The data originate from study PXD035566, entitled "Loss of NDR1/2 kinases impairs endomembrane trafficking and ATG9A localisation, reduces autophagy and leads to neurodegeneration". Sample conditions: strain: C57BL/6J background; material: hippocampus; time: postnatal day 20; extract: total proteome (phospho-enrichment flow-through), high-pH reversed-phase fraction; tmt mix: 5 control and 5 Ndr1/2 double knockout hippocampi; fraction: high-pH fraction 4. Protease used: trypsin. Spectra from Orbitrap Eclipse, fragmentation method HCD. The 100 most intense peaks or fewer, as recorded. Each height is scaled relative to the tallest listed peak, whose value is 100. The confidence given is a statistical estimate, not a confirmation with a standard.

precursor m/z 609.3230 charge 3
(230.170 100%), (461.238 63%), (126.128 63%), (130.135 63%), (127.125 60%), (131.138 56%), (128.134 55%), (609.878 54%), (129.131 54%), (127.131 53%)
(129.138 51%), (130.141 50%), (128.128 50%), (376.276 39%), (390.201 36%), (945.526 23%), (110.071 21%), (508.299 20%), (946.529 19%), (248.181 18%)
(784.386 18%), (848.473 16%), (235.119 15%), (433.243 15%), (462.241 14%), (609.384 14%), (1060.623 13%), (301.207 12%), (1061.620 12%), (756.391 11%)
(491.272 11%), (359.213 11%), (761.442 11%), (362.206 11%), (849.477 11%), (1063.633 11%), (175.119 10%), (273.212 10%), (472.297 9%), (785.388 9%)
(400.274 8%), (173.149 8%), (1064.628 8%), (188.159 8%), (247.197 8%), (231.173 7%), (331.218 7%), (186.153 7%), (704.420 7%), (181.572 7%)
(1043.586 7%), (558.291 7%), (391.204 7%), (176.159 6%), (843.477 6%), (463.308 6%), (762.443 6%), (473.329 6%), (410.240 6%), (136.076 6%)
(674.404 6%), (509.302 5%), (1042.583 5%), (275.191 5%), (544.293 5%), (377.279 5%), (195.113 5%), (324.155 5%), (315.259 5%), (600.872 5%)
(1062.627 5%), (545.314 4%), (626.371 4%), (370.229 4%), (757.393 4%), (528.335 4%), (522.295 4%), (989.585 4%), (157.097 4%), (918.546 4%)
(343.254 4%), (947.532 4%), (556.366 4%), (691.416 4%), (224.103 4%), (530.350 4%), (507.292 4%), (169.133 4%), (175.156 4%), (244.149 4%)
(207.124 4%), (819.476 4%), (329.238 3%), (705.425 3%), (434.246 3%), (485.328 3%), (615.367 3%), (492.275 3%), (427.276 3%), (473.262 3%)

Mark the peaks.
175.119 is y1 +R; 508.299 is y4 +PHV; 704.420 is y6 +PV; 761.442 is y7 +G; 848.473 is y8 +S; 945.526 is y9 +P; 473.262 is y9++; 1042.583 is y10 +P; 390.201 is b1 +(+229.16)-C(+57.02); 461.238 is b2 +A; 558.291 is b3 +P; 784.386 is b5 +PE; 491.272 is y4-NH3; 362.206 is a1; 433.243 is a2; 756.391 is a5; 324.155 is int. PPE; 110.071 is H immonium; 230.170 is cleaved tag; 126.128 is reporter ion; 127.125 is reporter ion; 127.131 is reporter ion; 128.128 is reporter ion; 128.134 is reporter ion; 129.131 is reporter ion; 129.138 is reporter ion; 130.135 is reporter ion; 130.141 is reporter ion; 131.138 is reporter ion; 231.173 is cleaved tag M+1; 391.204 is b1 M+1; 434.246 is a2 M+1; 462.241 is b2 M+1; 492.275 is y4-NH3 M+1; 509.302 is y4 M+1; 705.425 is y6 M+1; 757.393 is a5 M+1; 762.443 is y7 M+1; 785.388 is b5 M+1; 849.477 is y8 M+1; 946.529 is y9 M+1; 947.532 is y9 M+2

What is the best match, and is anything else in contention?
(+229.16)-C(+57.02)APPEPPSGPVPHVR
Probability correct: 0.99
Other contenders: n/a

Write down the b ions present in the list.
b1, b2, b3 and b5.

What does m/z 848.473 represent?
It is y8 at m/z 848.473: the last 8 residues (SGPVPHVR), charge 1+.

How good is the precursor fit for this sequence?
That is an error of -2.0 ppm, since the calculated m/z is 609.3242.